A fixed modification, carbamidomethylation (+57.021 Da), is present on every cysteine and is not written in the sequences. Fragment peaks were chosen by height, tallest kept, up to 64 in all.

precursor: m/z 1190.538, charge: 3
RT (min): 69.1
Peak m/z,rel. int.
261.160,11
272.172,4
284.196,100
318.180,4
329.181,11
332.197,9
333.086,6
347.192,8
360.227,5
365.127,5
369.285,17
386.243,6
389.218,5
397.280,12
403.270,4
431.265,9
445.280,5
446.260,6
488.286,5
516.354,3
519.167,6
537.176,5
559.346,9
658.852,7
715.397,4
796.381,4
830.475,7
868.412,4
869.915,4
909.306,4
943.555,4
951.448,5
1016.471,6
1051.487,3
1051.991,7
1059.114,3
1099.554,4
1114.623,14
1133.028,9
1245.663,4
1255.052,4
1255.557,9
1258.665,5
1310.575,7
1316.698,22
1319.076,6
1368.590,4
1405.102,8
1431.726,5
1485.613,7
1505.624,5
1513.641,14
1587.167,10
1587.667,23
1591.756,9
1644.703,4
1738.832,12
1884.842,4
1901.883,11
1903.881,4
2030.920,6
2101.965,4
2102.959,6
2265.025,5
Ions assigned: 347.192 y3, 446.260 y4, 559.346 y5, 830.475 y7, 943.555 y8, 1114.623 y10, 1245.663 y11, 1316.698 y12, 658.852 y12++, 1431.726 y13, 1591.756 y14, 796.381 y14++, 1738.832 y15, 869.915 y15++, 1901.883 y16, 951.448 y16++, 2030.920 y17, 2101.965 y18, 1051.487 y18++, 2265.025 y19, 1133.028 y19++, 1255.052 y21++, 1319.076 y22++, 1405.102 y24++, 1513.641 y26++, 1587.167 y27++, 284.196 b3, 397.280 b4, 329.181 y3-H2O, 1310.575 y22-NH3++, 369.285 a4, 261.160 int. IF, 318.180 int. IFG, 332.197 int. AIF, 333.086 int. CGD, 365.127 int. FGC, 389.218 int. AIFG, 431.265 int. VAIF, 1051.991 y18++ isotope, 1255.557 y21++ isotope, 1587.667 y27++ isotope, 2102.959 y18 isotope
Putative peptide: LVAIFGCGDQEDYAEYFCDAMGNIRDIVEAK, 99%
Chemical formula: C155H233N39O52S3
Explained intensity: 81%
Bonds covered: 21 of 30
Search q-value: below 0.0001
Source protein: Flavodoxin (fldA, B6EHM0)
Location: 82-112

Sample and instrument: Origin (species): Aliivibrio salmonicida LFI1238. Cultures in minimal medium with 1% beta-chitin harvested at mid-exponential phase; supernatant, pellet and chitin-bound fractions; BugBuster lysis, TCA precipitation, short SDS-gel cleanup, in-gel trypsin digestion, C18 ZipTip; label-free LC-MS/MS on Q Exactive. The enzyme used for digestion was trypsin. MS/MS on Q Exactive, fragmentation by HCD.